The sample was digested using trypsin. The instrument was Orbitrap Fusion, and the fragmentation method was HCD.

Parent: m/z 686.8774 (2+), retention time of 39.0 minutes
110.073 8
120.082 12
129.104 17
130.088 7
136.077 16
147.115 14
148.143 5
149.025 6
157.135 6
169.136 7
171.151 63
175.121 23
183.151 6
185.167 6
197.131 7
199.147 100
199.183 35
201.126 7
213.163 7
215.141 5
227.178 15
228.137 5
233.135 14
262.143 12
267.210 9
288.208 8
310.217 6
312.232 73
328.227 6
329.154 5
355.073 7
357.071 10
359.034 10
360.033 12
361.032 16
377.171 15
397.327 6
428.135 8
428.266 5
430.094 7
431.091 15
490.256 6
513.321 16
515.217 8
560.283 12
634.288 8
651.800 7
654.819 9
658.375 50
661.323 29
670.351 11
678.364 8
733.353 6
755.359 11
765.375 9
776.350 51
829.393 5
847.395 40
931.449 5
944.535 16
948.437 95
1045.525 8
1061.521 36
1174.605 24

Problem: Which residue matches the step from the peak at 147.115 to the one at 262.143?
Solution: Taking the difference yields 115.028, in agreement with aspartate (D), residue mass 115.027.

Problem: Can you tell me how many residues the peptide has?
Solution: 13 residues.

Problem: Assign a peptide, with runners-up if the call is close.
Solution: VVLITADGNIDDK
Confidence: secure
Not ruled out: none

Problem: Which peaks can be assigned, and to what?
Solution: [(129.104, "y1-H2O"), (130.088, "y1-NH3"), (147.115, "y1"), (171.151, "a2"), (185.167, "VL-CO internal"), (197.131, "IT-H2O internal"), (199.147, "b2"), (199.183, "LI-CO internal"), (213.163, "VL internal"), (215.141, "IT internal"), (227.178, "LI internal"), (228.137, "NI internal"), (262.143, "y2"), (310.217, "LIT-H2O internal"), (312.232, "b3"), (328.227, "LIT internal"), (377.171, "y3"), (490.256, "y4"), (661.323, "y6"), (678.364, "precursor-NH3++"), (776.350, "y7"), (847.395, "y8"), (948.437, "y9"), (1061.521, "y10"), (1174.605, "y11")]

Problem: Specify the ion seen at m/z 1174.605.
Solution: The peak at m/z 1174.605 belongs to y11, i.e. the last 11 residues (LITADGNIDDK), charge 1+.